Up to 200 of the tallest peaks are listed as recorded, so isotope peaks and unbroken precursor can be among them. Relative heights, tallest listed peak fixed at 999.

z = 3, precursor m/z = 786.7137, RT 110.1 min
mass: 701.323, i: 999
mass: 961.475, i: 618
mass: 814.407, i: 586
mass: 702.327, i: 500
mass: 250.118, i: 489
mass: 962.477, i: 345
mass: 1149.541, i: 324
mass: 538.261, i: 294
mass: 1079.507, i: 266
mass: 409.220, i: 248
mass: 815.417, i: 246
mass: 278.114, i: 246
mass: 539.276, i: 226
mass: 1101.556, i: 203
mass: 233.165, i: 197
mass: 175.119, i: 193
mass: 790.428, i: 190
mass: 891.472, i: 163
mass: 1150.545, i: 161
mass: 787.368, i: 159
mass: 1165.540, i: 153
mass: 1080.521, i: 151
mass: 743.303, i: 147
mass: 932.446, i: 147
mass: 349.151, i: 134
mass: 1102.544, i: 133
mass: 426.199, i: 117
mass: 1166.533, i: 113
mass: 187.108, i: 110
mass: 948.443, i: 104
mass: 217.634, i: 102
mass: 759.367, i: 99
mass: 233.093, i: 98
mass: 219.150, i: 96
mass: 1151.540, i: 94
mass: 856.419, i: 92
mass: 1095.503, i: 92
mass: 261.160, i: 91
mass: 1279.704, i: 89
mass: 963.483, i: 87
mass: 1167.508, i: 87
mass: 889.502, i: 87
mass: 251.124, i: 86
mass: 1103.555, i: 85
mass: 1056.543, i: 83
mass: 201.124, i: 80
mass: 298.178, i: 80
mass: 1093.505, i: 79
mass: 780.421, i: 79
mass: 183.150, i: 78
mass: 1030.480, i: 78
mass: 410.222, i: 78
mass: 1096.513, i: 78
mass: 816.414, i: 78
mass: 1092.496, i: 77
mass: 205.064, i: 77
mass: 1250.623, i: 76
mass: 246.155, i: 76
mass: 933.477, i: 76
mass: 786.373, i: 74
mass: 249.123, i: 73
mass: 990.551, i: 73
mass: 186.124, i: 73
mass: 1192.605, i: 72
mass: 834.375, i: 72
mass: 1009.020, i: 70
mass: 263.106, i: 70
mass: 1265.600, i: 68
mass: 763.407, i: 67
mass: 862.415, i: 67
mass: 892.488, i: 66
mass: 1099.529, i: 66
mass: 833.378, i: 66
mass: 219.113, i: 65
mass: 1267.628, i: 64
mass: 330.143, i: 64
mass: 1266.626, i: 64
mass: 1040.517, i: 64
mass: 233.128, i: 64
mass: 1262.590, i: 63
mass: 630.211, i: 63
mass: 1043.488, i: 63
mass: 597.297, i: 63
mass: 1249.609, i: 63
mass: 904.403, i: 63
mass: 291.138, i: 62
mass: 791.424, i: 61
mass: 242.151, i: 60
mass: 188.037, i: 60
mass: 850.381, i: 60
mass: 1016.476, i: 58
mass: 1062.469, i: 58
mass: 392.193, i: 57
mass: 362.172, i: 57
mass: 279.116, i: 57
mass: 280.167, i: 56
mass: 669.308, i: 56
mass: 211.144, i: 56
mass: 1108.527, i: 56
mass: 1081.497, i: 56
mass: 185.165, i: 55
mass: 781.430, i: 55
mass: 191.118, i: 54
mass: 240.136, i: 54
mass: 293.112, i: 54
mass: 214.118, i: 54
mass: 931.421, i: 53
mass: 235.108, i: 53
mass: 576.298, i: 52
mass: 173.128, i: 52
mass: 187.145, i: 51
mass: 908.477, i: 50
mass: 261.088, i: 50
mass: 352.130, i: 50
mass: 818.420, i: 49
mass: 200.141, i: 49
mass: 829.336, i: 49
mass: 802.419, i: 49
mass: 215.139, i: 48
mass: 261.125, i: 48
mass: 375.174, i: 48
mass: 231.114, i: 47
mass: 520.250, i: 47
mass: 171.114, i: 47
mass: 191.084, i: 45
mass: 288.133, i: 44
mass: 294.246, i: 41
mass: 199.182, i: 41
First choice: NYAEAK[Acetyl]DVFLGM[Oxidation]FLYEYAR
Confidence: good
Could also be: -
PTMs: acetylation on K6 and oxidation on M12
Monoisotopic mass: 2357.1038 Da
Matched intensity: 48%
Protein match: Albumin (ALB, P02768)
Position in protein: 342-360
Organism: Homo sapiens
Fragment matches:
171.114  internal-LG
175.119  y1
205.064  internal-GM[Oxidation]
233.165  internal-FL-CO
235.108  internal-YA
242.151  internal-AK[Acetyl]
246.155  y2
250.118  a2
251.124  a2 M+1
261.088  b2-NH3
261.125  y4-NH3(2+)
261.160  internal-FL
278.114  b2
279.116  b2 M+1
293.112  internal-YE
349.151  b3
352.130  internal-GM[Oxidation]F
362.172  internal-DVF
392.193  y3-NH3
409.220  y3
410.222  y3 M+1
520.250  y4-H2O
538.261  y4
597.297  b10(2+)
701.323  y5
702.327  y5 M+1
814.407  y6
815.417  y6 M+1
816.414  y6 M+2
834.375  b7
932.446  y15-NH3(2+)
961.475  y7
962.477  y7 M+1
963.483  y7 M+2
1062.469  b9-H2O
1092.496  b18(2+)
1108.527  y8
1165.540  y9
1250.623  b11

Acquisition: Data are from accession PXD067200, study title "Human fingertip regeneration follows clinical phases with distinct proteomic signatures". The sample is from Homo sapiens. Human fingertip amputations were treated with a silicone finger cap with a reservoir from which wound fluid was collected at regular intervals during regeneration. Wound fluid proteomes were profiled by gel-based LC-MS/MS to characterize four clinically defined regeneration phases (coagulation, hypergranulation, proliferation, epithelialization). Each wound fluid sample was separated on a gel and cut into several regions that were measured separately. The sample: material: wound fluid; clinical group: fingertip amputation wound; treatment: silicone finger cap. The digestion used trypsin. Recorded on Q Exactive HF.